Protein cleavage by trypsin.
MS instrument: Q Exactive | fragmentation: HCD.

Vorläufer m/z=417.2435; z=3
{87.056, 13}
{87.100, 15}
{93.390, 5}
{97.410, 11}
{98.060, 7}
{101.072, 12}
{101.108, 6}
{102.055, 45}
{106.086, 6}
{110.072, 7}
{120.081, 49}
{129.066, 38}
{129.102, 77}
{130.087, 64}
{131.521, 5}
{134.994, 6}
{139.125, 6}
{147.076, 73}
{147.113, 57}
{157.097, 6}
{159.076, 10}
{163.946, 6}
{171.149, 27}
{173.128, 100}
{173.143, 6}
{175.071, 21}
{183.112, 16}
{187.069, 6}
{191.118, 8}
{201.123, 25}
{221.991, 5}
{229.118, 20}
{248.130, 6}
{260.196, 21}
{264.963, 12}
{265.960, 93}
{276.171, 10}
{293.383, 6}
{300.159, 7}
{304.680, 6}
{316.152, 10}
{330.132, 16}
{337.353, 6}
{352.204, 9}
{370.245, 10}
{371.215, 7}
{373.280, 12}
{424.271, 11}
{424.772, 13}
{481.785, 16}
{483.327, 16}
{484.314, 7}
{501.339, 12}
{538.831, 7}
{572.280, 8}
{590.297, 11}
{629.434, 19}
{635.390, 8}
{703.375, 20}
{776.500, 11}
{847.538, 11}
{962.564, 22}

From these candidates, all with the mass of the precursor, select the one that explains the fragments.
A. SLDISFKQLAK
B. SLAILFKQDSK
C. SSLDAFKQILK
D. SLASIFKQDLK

Option C. Matched b and y ions: 3 for A, 2 for B, 11 for C and 3 for D.

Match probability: 99%
Interpreted peaks:
y1-H2O 129.102
a2 147.076
y1-NH3 130.087
y1 147.113
immonium F 120.081
y8 962.564
y2 260.196
b2 175.071
y5 629.434
y4-H2O 483.327
y8++ 481.785
y3 373.280
y4 501.339
immonium Q 101.072
y6 776.500
y7 847.538
y7++ 424.271
int SLD 316.152
int KQI 370.245
y4-NH3 484.314
immonium K 101.108